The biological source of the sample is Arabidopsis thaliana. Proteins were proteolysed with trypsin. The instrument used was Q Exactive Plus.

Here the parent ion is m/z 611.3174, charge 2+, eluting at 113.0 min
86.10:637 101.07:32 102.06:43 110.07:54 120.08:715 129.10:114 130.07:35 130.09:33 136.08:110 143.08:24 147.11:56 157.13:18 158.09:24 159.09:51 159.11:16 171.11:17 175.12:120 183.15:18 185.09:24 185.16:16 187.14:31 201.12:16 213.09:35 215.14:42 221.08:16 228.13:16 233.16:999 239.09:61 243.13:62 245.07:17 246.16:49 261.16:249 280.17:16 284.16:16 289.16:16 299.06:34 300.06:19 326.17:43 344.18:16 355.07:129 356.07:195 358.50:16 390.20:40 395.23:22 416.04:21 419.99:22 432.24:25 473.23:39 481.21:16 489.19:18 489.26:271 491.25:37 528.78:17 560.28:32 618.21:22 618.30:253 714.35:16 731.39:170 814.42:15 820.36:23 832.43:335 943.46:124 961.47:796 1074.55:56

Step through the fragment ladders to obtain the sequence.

From precursor m/z 611.3174 and charge 2+, the neutral mass comes to 1220.620 Da.

y series read C-terminus first; origin at water plus a proton (19.018):
y1 175.12: +156.10 = R
y2 246.16: +71.04 = A
y3 432.24: +186.08 = W
y4 489.26: +57.02 = G
y5 618.30: +129.04 = E
y6 731.39: +113.09 = L/I
y7 832.43: +101.04 = T
y8 961.47: +129.04 = E
y9 1074.55: +113.08 = L/I
Interval from the last y ion to the full peptide (MH+): 147.08 = F

The b series goes from the N-terminus, and its starting value is a proton (1.007):
b2 261.16: +260.15 = possibly F + L/I
b3 390.20: +129.04 = E
b4 491.25: +101.05 = T

The peptide comes out as FIETLEGWAR, calculated mass 1220.619 Da. The ladders do not distinguish L from I.

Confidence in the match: 99%
Marked peaks:
mz,ion
86.10,imm(L/I)
102.06,imm(E)
120.08,imm(F)
158.09,y1-NH3
159.09,imm(W)
175.12,y1
187.14,int(TL-CO)
215.14,int(TL)
233.16,a2
243.13,int(IE)
246.16,y2
261.16,b2
326.17,int(IET-H2O)
344.18,int(IET)
390.20,b3
432.24,y3
473.23,b4-H2O
489.26,y4
491.25,b4
528.78,y9-H2O^2
618.30,y5
714.35,y6-NH3
731.39,y6
814.42,y7-H2O
832.43,y7
943.46,y8-H2O
961.47,y8
1074.55,y9